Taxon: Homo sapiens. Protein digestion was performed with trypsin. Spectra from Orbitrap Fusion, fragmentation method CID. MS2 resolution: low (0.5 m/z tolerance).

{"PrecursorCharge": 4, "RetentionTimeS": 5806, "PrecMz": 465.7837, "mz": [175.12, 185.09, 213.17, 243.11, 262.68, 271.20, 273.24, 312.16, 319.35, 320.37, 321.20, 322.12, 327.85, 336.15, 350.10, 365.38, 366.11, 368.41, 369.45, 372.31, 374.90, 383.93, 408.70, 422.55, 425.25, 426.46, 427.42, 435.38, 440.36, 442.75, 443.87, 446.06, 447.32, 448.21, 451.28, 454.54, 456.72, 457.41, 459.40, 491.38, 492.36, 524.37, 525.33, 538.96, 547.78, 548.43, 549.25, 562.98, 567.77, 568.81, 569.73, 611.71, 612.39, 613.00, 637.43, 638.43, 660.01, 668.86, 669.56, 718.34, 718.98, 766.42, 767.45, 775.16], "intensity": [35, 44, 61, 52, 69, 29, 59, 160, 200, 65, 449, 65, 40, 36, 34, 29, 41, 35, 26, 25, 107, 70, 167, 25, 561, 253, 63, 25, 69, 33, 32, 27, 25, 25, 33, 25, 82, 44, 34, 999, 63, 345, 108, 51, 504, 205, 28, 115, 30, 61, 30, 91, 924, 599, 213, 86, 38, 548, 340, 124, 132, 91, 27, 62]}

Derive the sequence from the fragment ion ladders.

In neutral form, the 4+ precursor at m/z 465.7837 has a mass of 1859.106 Da.

The y ladder begins at 19.018 (water plus a proton) and is read from the C-terminus:
y1 175.12: +156.10 = R
y2 312.16: +137.04 = H
y3 425.25: +113.09 = L/I
y4 524.37: +99.12 = V
y5 637.43: +113.06 = L/I
y6 766.42: +128.99 = E
MH+ - last y ion: 1093.69 = an unread stretch

Result: [1093.69]ELVLHR, incomplete where a mass is shown. Leu and Ile weigh the same, so both are written L.

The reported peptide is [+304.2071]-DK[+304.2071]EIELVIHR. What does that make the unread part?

1093.69 = [+304.2071]-DK[+304.2071]EI (calculated 1093.663)
The peptide's calculated mass is 1859.113 Da.

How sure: 0.99
Annotated peaks: 175.12: y1 | 312.16: y2 | 319.35: y5(2+) | 374.90: y6-H2O(2+) | 425.25: y3 | 440.36: y7(2+) | 491.38: b3(2+) | 524.37: y4 | 525.33: y4 M+1 | 547.78: b4(2+) | 562.98: b9(3+) | 612.39: b5(2+) | 637.43: y5 | 638.43: y5 M+1 | 668.86: b6(2+) | 718.34: b7(2+) | 766.42: y6 | 767.45: y6 M+1